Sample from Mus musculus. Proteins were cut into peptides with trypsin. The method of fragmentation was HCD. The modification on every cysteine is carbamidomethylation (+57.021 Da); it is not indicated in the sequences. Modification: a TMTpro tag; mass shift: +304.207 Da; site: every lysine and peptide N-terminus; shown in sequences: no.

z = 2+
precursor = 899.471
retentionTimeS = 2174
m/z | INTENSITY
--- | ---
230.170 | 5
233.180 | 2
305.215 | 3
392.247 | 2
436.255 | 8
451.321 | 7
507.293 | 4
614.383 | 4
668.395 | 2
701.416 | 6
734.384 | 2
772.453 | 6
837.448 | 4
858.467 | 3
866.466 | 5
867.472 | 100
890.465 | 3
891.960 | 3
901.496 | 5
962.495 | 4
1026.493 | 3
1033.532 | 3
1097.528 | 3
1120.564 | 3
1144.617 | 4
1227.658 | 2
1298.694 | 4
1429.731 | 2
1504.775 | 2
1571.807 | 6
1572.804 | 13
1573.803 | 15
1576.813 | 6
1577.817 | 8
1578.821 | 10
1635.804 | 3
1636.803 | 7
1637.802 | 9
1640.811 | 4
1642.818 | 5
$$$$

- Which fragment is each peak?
  867.47,parent-64^2
436.26,b1
451.32,y1
772.45,y4
701.42,y3
901.50,y5
507.29,b2
614.38,y2
962.50,b7-64
1298.69,y10-64
1144.62,y8
890.47,parent-18^2
1033.53,b8-64
1026.49,b7
305.22,tag ion
1097.53,b8
1120.56,b9-64
1227.66,y9-64
734.38,b5-64

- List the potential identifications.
  MAM(+15.99)GSVEASYK
ID confidence: 99%
Other contenders: nothing close